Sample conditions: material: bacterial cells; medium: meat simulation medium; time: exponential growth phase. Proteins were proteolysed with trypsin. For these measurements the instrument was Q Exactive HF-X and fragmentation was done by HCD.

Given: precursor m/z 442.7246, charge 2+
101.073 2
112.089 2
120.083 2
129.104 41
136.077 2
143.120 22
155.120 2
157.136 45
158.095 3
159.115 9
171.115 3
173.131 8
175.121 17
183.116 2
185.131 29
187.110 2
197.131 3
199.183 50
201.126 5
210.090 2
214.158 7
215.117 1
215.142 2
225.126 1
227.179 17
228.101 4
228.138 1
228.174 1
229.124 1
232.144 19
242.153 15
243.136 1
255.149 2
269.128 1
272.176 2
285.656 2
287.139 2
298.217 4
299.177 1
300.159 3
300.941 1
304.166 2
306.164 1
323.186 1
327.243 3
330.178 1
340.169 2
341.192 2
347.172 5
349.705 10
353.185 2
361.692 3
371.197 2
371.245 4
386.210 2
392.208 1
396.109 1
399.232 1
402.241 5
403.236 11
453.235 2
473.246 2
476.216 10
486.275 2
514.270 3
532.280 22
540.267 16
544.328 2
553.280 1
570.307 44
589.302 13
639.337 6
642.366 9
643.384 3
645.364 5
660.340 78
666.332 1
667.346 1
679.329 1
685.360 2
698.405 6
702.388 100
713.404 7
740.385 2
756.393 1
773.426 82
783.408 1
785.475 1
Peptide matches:
- GSTVSFMR	90%
Modified residues: none
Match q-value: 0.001
Precursor neutral mass: 883.435 Da
Residues the ladder does not order: G1-S2
Fragment ions: y1 = 175.121, y2 = 306.164, y3 = 453.235, y4 = 540.267, y5 = 639.337, y6 = 740.385, y1-NH3 = 158.095, y6-H2O^2 = 361.692, b3-H2O = 228.101, imm. R-NH3 = 112.089, imm. F = 120.083